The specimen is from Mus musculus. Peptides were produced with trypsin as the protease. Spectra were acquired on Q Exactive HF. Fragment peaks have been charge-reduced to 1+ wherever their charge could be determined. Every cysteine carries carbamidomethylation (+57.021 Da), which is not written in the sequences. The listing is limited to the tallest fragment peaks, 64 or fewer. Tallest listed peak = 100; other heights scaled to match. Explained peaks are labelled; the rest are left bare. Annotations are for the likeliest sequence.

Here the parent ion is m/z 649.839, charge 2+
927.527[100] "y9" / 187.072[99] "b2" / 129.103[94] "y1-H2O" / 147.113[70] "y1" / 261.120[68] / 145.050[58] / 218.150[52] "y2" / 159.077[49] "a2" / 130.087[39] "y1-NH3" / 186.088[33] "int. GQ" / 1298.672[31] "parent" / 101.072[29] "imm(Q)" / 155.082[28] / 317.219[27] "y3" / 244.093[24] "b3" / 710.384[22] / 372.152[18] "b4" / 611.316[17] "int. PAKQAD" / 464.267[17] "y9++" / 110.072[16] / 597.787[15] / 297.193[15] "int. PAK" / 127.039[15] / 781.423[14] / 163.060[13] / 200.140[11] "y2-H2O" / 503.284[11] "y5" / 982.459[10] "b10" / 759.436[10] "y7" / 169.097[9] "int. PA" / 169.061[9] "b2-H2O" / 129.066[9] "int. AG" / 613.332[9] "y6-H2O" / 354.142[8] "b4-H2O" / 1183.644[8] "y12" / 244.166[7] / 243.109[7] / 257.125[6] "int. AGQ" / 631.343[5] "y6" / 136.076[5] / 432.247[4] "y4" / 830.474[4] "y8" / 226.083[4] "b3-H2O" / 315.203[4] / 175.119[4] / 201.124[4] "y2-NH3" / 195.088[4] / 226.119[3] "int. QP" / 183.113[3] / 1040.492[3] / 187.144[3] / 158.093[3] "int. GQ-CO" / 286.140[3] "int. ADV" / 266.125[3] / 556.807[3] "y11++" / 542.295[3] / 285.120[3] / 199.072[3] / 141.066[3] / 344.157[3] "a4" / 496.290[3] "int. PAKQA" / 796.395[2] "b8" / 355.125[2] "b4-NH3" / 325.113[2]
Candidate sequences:
1. DAGQPAKQADVAK | 99%
Calculated mass: 1297.6626 Da | Explained intensity: 74% | Cleavages seen: 12 of 12